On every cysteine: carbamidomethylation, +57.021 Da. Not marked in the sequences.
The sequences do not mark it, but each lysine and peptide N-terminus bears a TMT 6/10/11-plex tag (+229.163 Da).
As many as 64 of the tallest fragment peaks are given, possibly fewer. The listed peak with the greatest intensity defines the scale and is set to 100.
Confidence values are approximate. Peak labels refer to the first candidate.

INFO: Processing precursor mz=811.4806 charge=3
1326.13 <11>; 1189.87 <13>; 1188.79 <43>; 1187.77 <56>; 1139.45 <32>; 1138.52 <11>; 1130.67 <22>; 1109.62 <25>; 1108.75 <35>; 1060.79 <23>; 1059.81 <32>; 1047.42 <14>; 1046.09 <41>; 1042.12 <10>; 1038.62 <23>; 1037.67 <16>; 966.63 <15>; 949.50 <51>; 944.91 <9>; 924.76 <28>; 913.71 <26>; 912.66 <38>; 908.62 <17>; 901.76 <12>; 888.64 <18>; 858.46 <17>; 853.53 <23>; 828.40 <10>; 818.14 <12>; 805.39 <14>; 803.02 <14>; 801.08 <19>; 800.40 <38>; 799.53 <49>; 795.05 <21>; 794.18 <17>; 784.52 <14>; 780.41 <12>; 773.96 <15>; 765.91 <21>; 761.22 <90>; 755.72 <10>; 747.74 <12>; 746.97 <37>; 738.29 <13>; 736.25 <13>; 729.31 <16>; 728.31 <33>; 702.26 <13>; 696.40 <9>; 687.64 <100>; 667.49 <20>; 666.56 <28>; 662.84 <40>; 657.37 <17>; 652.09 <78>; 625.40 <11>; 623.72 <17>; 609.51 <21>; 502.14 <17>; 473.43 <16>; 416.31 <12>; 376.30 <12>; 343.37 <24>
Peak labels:
416.31	y4
473.43	y5 +G
657.37	y7 +AL
728.31	y8 +A
799.53	y9 +A
912.66	y10 +L
1059.81	y11 +F
1130.67	y12 +A
1187.77	y13 +G
662.84	y14^2 +H
1046.09	y21^2
343.37	b1 +L
666.56	b4 +PLI
908.62	b6 +LE
1108.75	b8 +EA
623.72	b9^2 +H
652.09	b10^2 +G
687.64	b11^2 +A
761.22	b12^2 +F
888.64	b15^2 +LAA
1037.67	b7 or b19^2
729.31	y8 13C
913.71	y10 13C
1060.79	y11 13C
1109.62	b8 13C
1188.79	y13 13C
Peptide: LPLILEEAHGAFLAAALGGLAR
How sure: 99%
Calculated mass: 2431.4154 Da
Error: +1.9 ppm
Explained intensity: 58%
Bonds covered: 13 of 21
From protein: C2 domain-containing protein (PAPYR_905, A0ABQ8UT28)
Protein positions: 949-970
Order not shown by the fragments: P2-I4, L5-E6, E7-A8, A16-L17, G19-R22

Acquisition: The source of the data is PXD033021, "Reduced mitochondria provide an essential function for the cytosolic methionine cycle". Derived from Paratrimastix pyriformis. Conditions of this sample: material: cells; tmt channels: differential centrifugation subcellular fractions (LOPIT). The peptides come from proteins digested with trypsin. Fragment spectra were generated by CID and measured on Orbitrap Fusion. Expect fragment mass errors of up to 0.5 m/z.